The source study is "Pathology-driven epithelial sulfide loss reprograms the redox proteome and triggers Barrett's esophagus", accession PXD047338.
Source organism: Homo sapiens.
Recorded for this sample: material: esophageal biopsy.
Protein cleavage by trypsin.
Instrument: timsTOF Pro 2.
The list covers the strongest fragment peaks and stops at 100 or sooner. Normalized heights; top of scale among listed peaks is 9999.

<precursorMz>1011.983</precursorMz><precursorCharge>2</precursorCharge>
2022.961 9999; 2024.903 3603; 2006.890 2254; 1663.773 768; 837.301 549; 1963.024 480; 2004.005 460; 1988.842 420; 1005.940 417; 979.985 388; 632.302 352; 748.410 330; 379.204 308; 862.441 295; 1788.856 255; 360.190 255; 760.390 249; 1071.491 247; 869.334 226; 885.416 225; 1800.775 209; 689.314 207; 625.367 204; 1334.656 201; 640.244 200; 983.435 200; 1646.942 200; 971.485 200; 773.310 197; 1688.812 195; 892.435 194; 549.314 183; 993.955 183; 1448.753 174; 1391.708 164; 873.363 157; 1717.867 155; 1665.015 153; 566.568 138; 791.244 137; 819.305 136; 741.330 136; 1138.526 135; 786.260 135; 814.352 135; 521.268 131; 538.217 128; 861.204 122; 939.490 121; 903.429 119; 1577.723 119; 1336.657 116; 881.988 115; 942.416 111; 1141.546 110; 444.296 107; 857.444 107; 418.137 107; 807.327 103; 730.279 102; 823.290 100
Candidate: M[+15.9949]LVSGQGPVM[+15.9949]ENAQGLGFR
Match confidence: probable
Mods: oxidation on M1 and oxidation on M10
Explained intensity: 48%
From protein: Haloacid dehalogenase-like hydrolase domain-containing 5 (HDHD5, Q9BXW7)
Position in protein: 134-152
Taxon: Homo sapiens
Neutral mass: 2021.951 Da
Order not fixed by the main ion series: M1-V3, S4-Q6, P8-V9, M10-E11, A13-Q14, G15-L16, G17-R19
Labelled peaks:
b3: 360.190
y3: 379.204
y5: 549.314
b6: 632.302
b7: 689.314
y7: 748.410
y8: 862.441
parent-CH4SO²⁺: 979.985
y10: 1138.526
y12: 1334.656
y16: 1663.773
parent: 2022.961